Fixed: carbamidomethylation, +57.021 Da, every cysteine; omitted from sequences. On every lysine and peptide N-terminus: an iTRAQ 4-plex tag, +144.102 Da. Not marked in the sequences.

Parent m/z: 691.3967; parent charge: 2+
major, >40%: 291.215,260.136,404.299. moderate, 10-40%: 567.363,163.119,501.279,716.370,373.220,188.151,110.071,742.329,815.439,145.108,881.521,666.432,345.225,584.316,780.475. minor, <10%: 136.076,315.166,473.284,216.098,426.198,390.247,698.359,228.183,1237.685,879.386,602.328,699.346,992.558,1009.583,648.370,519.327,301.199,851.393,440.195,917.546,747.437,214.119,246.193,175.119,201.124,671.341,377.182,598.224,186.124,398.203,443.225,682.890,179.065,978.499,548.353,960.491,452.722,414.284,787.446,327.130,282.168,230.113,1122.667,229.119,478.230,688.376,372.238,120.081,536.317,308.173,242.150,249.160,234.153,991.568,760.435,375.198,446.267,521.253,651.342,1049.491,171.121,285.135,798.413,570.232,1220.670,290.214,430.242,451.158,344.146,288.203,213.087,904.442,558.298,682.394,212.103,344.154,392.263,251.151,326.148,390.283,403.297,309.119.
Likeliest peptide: DIQTNVYIK
Reliability: 0.99
Chemical formula: C57[13C]6H104N14[15N]2O18 | Theoretical neutral mass: 1380.7857 Da | Matched intensity: 69% | Protein: 26S proteasome non-ATPase regulatory subunit 8 (Psmd8, Q9CX56) | Neutral mass: 1380.779 Da | Order not shown by the fragments: none
Fragment annotation: 291.22 -> y1 | 260.14 -> b1 | 404.30 -> y2 | 567.36 -> y3 | 501.28 -> b3 | 716.37 -> b5 | 373.22 -> b2 | 815.44 -> b6 | 145.11 -> intact tag | 881.52 -> y6 | 666.43 -> y4 | 345.23 -> a2 | 584.32 -> b4-H2O | 780.48 -> y5 | 136.08 -> Y immonium | 315.17 -> int(TNV) | 473.28 -> a3 | 216.10 -> int(TN) | 698.36 -> b5-H2O | 602.33 -> b4 | 699.35 -> b5-NH3 | 992.56 -> y7-NH3 | 1009.58 -> y7 | 214.12 -> int(NV) | 377.18 -> int(NVY) | 186.12 -> int(NV-CO) | 443.23 -> int(QTNV) | 682.89 -> prec-NH3 2+ | 978.50 -> b7 | 960.49 -> b7-H2O | 787.45 -> a6 | 230.11 -> int(QT) | 1122.67 -> y8 | 478.23 -> int(TNVY) | 688.38 -> a5 | 242.15 -> int(IQ) | 991.57 -> y7-H2O | 798.41 -> b6-NH3 | 682.39 -> prec-H2O 2+ | 212.10 -> int(QT-H2O) | 344.15 -> int(QTN) | 326.15 -> int(QTN-H2O)

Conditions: The sample under study is from Mus musculus. The sample: material: sperm; itraq mix: Cmtm4 knockout and wild type. Proteolysis: trypsin. These spectra were measured on Q Exactive.